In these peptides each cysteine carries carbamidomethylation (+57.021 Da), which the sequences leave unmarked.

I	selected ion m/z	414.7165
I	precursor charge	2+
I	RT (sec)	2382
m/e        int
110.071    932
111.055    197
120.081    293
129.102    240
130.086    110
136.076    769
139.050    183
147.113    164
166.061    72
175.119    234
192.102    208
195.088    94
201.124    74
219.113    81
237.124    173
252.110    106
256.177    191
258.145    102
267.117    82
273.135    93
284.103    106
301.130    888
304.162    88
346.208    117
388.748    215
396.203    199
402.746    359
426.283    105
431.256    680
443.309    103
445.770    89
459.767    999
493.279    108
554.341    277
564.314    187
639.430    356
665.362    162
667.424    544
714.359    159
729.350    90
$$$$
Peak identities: Imm-F at 120.081; y1-H2O at 129.102; y1-NH3 at 130.086; Imm-Y at 136.076; y1 at 147.113; a2 at 237.124; y2-NH3 at 258.145; y3 at 346.208; y4 at 493.279; y5 at 564.314; y6 at 665.362
Proposed sequence: YTAFAQK
P(correct): 99%
Calculated monoisotopic mass: 827.4178 Da
Precursor error: +0.8 ppm
Backbone bonds with an ion: 5 of 6
Protein: Rubrerythrin family protein (GQ588_08340, A0A857DJJ9)
Location: 21-27
Species: Dehalobacter restrictus

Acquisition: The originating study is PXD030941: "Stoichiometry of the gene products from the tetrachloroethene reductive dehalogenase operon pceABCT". Species: Dehalobacter restrictus. Digestion was done with trypsin. Setup: Orbitrap Exploris 480, HCD.